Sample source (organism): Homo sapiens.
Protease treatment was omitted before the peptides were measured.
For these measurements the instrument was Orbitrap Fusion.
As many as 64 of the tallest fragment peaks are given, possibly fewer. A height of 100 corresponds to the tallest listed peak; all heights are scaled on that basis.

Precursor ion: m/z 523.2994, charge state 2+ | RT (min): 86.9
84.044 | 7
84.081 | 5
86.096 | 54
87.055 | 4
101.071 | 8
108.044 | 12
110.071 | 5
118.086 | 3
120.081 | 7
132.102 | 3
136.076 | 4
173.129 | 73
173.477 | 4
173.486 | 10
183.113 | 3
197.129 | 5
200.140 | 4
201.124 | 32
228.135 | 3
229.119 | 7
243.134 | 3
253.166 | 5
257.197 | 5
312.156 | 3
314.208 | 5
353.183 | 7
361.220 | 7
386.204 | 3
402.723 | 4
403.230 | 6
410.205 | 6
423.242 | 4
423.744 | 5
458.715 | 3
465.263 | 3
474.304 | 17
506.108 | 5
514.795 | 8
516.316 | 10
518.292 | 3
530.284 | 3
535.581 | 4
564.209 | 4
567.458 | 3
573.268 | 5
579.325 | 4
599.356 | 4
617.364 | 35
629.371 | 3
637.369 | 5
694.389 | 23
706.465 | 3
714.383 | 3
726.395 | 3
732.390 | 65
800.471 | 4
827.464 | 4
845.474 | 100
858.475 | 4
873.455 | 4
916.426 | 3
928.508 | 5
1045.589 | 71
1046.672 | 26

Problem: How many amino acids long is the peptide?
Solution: Length: 9 residues.

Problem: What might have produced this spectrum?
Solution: SLLDTLREV
Confidence in the match: 0.99

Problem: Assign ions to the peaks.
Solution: y1 (118.086), y3 (403.230), y4 (516.316), y5 (617.364), y6 (732.390), y7 (845.474), y7^2 (423.242), b2 (201.124), b3 (314.208), b5 (530.284), b8 (928.508), y2-18 (229.119), y3-17 (386.204), y5-18 (599.356), y6-18 (714.383), y7-18 (827.464), b2-18 (183.113), a2 (173.129), precursor (1045.589), imm E-18 (84.044), imm L/I (86.096)

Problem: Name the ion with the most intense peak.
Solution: That's y7 at m/z 845.474, in other words the last 7 residues (LDTLREV), charge 1+.